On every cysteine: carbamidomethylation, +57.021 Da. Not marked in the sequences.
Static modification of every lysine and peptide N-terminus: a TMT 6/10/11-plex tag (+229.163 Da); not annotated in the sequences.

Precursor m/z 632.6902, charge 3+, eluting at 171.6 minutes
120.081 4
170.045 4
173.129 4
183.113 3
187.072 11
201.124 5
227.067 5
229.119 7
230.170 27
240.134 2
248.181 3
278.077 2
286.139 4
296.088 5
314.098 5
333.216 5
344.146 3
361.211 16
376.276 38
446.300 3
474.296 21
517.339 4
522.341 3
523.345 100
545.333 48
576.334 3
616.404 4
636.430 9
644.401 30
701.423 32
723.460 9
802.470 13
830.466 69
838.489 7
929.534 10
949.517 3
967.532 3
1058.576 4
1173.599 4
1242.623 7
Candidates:
#1 MLAVGEVEDSIFK - 99%
PTMs: only the fixed ones | Chemical formula: C80[13C]8H144N16[15N]2O25S | Calculated mass: 1895.0480 Da | Error: +0.4 ppm | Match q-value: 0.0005 | Source protein: 5'-3' exoribonuclease 2 (XRN2, Q9H0D6) | Protein's organism: Homo sapiens
Matched peaks:
120.081 4 Imm-F
170.045 4 unknown
173.129 4 internal-SI-CO
183.113 3 internal-SI-H2O
187.072 11 internal-GE
201.124 5 internal-SI
227.067 5 unknown
229.119 7 internal-EV
230.170 27 tag ion
240.134 2 unknown
248.181 3 unknown
278.077 2 unknown
286.139 4 internal-VGE
296.088 5 unknown
314.098 5 unknown
333.216 5 a1
344.146 3 internal-VED
361.211 16 b1
376.276 38 y1
446.300 3 a2
474.296 21 b2
517.339 4 a3
522.341 3 unknown
523.345 100 y2
545.333 48 b3
576.334 3 unknown
616.404 4 a4
636.430 9 y3
644.401 30 b4
701.423 32 b5
723.460 9 y4
802.470 13 a6
830.466 69 b6
838.489 7 y5
929.534 10 b7
949.517 3 y6-H2O
967.532 3 y6
1058.576 4 b8
1173.599 4 b9
1242.623 7 b10-H2O

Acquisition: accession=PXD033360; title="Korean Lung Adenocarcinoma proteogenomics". The biological material was derived from Homo sapiens. Conditions of this sample: material: lung tissue; clinical group: never-smoker lung adenocarcinoma without EGFR or ALK alteration; extract: tryptic peptides, high-pH reversed-phase fraction, global proteome; fraction: 22. The peptides result from digestion with trypsin. The spectra come from Q Exactive, and fragmentation was by HCD.